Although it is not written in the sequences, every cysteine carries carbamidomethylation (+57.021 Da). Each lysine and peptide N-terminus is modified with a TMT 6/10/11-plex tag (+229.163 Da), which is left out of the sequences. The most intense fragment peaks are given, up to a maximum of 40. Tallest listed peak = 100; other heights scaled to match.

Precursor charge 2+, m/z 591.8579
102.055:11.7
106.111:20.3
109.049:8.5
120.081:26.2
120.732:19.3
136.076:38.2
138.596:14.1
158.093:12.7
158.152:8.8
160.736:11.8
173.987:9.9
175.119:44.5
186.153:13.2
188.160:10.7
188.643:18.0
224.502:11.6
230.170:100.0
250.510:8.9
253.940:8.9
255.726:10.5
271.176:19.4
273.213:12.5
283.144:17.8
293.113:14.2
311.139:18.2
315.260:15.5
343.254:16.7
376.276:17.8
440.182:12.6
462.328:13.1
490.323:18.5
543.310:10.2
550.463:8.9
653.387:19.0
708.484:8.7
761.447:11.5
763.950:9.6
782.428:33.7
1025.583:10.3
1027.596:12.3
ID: LFYEIIR
Estimated probability: 90%
Alternatives: -
Formula: C55[13C]4H92N11[15N]O13 | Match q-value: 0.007 | Source protein: Mediator of RNA polymerase II transcription subunit 24 (MED24, Q9VSF2) | Location: 283-289 | Taxon: Drosophila melanogaster | Order taken from the database: none
Annotation:
m/z 230.170: intact tag
m/z 175.119: y1
m/z 136.076: immonium Y
m/z 782.428: b4
m/z 120.081: immonium F
m/z 271.176: y2-NH3
m/z 653.387: b3
m/z 490.323: b2
m/z 343.254: b1
m/z 315.260: a1
m/z 462.328: a2
m/z 158.093: y1-NH3
m/z 440.182: internal FYE
m/z 102.055: immonium E

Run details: Biological source: Drosophila melanogaster. Sample conditions: material: whole embryos; time: 3-5 h after egg laying (post-MZT); extract: iPOND streptavidin pull-down of EdU-labelled nascent chromatin; multiplexed conditions: EdU pulse and thymidine chase replicates. Cleaved with trypsin. Fragmentation technique: HCD.